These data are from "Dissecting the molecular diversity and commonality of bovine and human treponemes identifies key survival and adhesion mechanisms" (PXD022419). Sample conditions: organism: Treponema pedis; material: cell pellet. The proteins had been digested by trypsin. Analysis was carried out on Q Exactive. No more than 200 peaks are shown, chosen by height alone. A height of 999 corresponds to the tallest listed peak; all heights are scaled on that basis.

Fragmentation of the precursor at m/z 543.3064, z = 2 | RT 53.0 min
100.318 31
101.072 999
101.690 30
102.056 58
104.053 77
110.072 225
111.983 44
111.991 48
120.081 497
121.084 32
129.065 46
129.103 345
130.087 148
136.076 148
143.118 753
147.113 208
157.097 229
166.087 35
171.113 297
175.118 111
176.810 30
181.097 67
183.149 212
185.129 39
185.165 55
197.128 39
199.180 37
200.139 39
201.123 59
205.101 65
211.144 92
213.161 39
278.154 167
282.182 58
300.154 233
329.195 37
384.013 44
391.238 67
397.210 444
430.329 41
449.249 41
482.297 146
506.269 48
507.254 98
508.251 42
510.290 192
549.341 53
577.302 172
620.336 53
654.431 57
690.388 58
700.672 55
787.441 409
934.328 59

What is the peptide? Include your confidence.
GLQPLADLMK
Posterior probability: 99%

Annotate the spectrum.
immonium Q = 101.07 | immonium M = 104.05 | y1-H2O = 129.10 | y1-NH3 = 130.09 | a2 = 143.12 | y1 = 147.11 | b2 = 171.11 | y2 = 278.15 | int(PLA) = 282.18 | int(LAD) = 300.15 | y3 = 391.24 | int(PLAD) = 397.21 | y8-H2O++ = 449.25 | y4 = 506.27 | int(PLADL) = 510.29 | y5 = 577.30 | y6 = 690.39 | y7 = 787.44

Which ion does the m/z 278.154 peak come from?
The signal at m/z 278.154 is annotated y2: the last 2 residues (MK), charge 1+.

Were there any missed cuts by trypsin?
Missed sites: 0.